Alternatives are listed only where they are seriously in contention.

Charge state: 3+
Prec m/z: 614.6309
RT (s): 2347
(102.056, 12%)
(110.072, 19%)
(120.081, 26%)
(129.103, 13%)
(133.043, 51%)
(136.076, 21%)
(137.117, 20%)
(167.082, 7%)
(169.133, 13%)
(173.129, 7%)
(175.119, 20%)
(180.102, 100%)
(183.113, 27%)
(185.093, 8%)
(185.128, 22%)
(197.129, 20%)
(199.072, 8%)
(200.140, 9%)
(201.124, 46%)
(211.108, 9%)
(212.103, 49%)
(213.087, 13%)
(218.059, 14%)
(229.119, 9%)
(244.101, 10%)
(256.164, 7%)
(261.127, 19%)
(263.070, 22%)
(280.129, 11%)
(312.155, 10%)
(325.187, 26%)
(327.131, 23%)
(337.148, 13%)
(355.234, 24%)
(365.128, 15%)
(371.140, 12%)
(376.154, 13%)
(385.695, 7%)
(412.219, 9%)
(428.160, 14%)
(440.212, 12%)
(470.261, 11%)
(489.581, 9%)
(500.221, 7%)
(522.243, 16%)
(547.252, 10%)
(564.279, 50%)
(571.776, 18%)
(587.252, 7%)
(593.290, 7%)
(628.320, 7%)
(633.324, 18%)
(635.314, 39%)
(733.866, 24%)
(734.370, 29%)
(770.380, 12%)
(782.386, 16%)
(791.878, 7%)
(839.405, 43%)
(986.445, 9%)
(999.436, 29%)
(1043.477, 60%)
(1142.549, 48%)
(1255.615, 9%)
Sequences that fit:
#1 IM[+15.9949]DPNIVGSEHYDVAR[+10.0083] (secure)
PTMs: oxidation on M2 and a heavy SILAC label on R16
Chemical formula: C72[13C]6H122N18[15N]4O27S
Error: +3.0 ppm
Share of listed intensity explained: 43%
Bonds covered: 11 of 15
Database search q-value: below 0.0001
Protein match: ATP synthase F(1) complex subunit beta, mitochondrial (ATP5F1B, P06576)
Protein positions: 407-422
Residues the ladder does not order: I1-M2, P4-N5, G8-E10
Peak annotations:
y9	1043.477
y10	1142.549
b8-17	839.405
y13^2+i	734.370
int(PNI)	325.187
y13^2	733.866
y3	355.234
int(DPN)	327.131
y1	185.128
imm Y	136.076
b2-64	197.129
imm H	110.072
b2	261.127
y5	633.324
y10^2	571.776
y9^2	522.243
b7-17	782.386
b3	376.154
imm E	102.056
y6	770.380
int(DPNI)	440.212
y4	470.261
b3-64	312.155
y13^3	489.581
y11^2	628.320
b5	587.252
y6^2	385.695
y2	256.164

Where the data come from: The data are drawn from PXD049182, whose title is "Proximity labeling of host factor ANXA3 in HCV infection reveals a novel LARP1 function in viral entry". Sample details: organism: Homo sapiens; hepatitis C virus; strain: Huh7.5; material: cell lysate streptavidin pull-down; extract: biotinylated proteins, streptavidin enrichment, in-gel trypsin digest. Proteolytic enzyme: trypsin. For these measurements the instrument was Q Exactive and fragmentation was done by HCD.